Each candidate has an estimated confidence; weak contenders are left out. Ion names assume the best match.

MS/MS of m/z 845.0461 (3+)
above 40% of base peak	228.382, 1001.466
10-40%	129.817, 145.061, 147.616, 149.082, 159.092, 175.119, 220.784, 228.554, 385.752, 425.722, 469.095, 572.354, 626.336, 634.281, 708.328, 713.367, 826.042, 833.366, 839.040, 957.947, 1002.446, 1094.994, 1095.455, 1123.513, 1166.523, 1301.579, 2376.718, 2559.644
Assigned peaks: {"175.12": "y1", "626.34": "y6", "713.37": "y7", "425.72": "y8^2", "957.95": "y19^2", "1001.47": "y20^2", "1166.52": "y23^2", "826.04": "y25^3", "145.06": "b2", "839.04": "parent-H2O^3", "159.09": "imm. W"}
Interpretation: GSGSGWSSSRGPYESGSGHSSGLGHR [probable]
Modified residues: none
Monoisotopic mass: 2532.1126 Da
Error: +1.5 ppm
Bonds covered: 9 of 25
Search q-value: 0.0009
From protein: Hornerin (HRNR, Q86YZ3)
Observed mass: 2532.116 Da

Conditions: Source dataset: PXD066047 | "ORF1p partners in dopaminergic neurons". Organisms in this study: Homo sapiens and Mus musculus. Digestion protease: trypsin. Acquired on Orbitrap Exploris 480 with HCD.